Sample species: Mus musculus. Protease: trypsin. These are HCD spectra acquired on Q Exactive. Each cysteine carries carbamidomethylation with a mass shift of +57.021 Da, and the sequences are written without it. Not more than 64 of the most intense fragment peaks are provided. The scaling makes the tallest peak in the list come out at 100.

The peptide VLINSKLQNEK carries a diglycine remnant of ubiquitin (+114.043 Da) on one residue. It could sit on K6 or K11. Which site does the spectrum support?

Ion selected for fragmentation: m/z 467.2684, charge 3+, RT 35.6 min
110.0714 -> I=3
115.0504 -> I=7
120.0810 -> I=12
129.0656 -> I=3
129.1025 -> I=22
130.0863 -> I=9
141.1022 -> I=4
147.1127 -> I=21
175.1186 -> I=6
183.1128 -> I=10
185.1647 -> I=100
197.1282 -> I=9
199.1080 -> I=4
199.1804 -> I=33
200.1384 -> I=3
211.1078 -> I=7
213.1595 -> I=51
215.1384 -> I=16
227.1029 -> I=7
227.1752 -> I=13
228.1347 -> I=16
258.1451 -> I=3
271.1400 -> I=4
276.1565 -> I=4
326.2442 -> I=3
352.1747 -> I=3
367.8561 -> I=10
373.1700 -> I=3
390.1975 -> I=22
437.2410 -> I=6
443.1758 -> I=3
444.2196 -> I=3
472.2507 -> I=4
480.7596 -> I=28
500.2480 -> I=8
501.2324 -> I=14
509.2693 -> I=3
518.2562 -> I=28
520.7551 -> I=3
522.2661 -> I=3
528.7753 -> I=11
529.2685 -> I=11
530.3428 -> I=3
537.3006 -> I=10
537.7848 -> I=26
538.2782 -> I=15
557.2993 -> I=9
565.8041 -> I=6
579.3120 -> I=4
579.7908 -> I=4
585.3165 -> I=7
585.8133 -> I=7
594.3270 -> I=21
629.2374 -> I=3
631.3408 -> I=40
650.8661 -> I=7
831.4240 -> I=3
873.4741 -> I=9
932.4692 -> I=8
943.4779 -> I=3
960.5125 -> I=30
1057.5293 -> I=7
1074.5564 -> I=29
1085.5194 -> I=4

On the basis of y1 at 147.1127, y4 at 518.2562 and y5 at 631.3408, the site that fits is K6, not K11. VLINSK[+114.0429]LQNEK, with K6 as the site.

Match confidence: 0.99
Ion assignments: 129.10: y1-H2O, 130.09: y1-NH3, 147.11: y1, 185.16: a2, 199.18: int. LI-CO, 200.14: int. IN-CO, 213.16: b2, 227.18: int. LI, 228.13: int. IN, 258.15: y2-H2O, 276.16: y2, 326.24: b3, 373.17: y3-NH3, 390.20: y3, 437.24: y6++, 444.22: int. NSK[+114.0429], 472.25: y7-NH3++, 480.76: y7++, 500.25: y4-H2O, 501.23: y4-NH3, 518.26: y4, 528.78: y8-H2O++, 529.27: y8-NH3++, 537.78: y8++, 585.32: y9-H2O++, 585.81: y9-NH3++, 594.33: y9++, 631.34: y5, 650.87: y10++, 873.47: y6, 943.48: y7-NH3, 960.51: y7, 1057.53: y8-NH3, 1074.56: y8